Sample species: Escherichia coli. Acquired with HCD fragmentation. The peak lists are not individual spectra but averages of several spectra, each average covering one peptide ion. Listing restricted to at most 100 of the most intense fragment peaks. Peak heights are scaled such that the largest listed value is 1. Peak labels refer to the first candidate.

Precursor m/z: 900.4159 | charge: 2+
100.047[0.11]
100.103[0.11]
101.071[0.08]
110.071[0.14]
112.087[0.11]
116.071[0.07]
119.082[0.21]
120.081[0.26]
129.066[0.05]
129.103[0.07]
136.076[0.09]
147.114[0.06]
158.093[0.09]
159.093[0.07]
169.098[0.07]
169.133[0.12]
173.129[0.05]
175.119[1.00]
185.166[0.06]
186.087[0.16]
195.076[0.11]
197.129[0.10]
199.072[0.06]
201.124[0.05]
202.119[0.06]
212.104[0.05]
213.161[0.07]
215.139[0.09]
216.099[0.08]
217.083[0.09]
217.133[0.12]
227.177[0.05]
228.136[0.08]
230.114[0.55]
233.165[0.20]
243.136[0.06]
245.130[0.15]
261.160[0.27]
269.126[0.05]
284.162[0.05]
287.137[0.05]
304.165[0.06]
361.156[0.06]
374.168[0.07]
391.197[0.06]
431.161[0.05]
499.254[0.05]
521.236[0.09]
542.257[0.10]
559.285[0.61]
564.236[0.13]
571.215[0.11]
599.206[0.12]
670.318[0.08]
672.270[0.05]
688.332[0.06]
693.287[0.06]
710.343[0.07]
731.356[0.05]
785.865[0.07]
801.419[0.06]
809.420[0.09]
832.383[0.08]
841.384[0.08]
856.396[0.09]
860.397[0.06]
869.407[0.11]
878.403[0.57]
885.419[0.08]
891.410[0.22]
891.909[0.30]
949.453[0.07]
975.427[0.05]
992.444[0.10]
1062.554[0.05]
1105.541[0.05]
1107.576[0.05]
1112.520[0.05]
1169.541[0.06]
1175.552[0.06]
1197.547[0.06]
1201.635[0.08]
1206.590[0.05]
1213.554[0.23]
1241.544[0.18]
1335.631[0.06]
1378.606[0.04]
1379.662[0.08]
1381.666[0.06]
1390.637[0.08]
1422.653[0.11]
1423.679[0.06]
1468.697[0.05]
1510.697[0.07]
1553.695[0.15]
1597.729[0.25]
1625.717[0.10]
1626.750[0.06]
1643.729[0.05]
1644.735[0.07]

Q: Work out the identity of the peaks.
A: 175.119 -> y1, 304.165 -> y2, 391.197 -> y3, 559.285 -> y5, 688.332 -> y6, 801.419 -> y7, 1201.635 -> y10, 785.865 -> y13²⁺, 230.114 -> b2, 361.156 -> b3, 599.206 -> b5, 1112.520 -> b9, 1241.544 -> b10, 1625.717 -> b14, 158.093 -> y1-NH3, 287.137 -> y2-NH3, 374.168 -> y3-NH3, 542.257 -> y5-NH3, 670.318 -> y6-H2O, 1335.631 -> y11-NH3, 1422.653 -> y12-NH3, 1553.695 -> y13-NH3, 841.384 -> y14-NH3²⁺, 212.104 -> b2-H2O, 431.161 -> b4-NH3, 202.119 -> a2, 571.215 -> a5, 1213.554 -> a10, 1597.729 -> a14, 891.410 -> precursor-H2O²⁺, 891.909 -> precursor-NH3²⁺, 101.071 -> imm Q, 112.087 -> imm R-NH3, 159.093 -> imm W, 1423.679 -> y12-NH3+i

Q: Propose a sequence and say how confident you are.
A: TQMSETIWLEPASER with a sodium ion in place of a proton (+21.982 Da) (unlocalised) (prob. 99%)